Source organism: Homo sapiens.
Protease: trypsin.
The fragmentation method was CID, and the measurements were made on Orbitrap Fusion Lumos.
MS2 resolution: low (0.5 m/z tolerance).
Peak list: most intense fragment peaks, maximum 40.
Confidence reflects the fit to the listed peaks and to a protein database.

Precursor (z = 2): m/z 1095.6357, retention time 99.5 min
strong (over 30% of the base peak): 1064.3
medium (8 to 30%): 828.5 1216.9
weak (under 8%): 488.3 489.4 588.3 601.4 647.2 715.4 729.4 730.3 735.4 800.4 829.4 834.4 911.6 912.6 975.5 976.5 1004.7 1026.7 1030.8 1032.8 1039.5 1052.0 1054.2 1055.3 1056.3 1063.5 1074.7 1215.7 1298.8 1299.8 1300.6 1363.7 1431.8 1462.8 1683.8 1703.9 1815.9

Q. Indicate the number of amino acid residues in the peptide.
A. Number of residues: 15.

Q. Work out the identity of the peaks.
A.
488.3,b2
489.4,y2
588.3,y3
601.4,b3
729.4,b4
730.3,b4 M+1
735.4,y4
828.5,b5
829.4,b5 M+1
975.5,b6
1215.7,y9

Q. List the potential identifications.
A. {"[TMT6plex]-EELQVM[Oxidation]PGNIVFVLK[TMT6plex]": "99%"}

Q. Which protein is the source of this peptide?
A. Neutrophil cytosol factor 2 (NCF2, P19878), residues 257 to 271.

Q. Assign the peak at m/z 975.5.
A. m/z 975.5 represents b6, namely the first 6 residues (EELQVM), charge 1+.

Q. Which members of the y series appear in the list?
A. y2, y3, y4 and y9.

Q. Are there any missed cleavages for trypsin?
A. No, none.